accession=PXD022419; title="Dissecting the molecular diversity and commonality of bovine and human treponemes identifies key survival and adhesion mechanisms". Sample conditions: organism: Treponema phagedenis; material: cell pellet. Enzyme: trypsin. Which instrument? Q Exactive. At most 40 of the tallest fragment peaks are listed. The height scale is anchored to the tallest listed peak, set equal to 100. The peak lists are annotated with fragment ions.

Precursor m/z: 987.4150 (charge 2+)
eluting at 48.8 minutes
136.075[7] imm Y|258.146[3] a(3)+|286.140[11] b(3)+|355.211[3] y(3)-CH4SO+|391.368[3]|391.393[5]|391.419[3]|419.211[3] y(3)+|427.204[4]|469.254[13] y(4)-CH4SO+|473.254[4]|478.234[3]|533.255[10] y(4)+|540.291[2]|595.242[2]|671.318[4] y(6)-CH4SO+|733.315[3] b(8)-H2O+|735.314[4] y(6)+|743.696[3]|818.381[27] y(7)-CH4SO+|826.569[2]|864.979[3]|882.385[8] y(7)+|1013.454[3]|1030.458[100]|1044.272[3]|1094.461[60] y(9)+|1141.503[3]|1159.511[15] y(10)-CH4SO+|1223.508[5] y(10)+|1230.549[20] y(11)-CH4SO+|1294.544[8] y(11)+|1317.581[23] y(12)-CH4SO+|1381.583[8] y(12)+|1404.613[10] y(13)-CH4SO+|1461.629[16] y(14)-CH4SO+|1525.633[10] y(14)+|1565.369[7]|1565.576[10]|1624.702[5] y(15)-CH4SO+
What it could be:
  DGIYGSSAEPDFSDNPM[Oxidation]R (0.99)
PTMs: oxidation on M17
Calculated monoisotopic mass: 1972.8109 Da
Precursor error: +2.3 ppm
Intensity explained: 63%
Bond coverage: 10 of 17
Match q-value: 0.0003
Neutral mass: 1972.815 Da
Order not fixed by the main ion series: D1-I3, G5-S6, P10-D11, S13-D14, P16-R18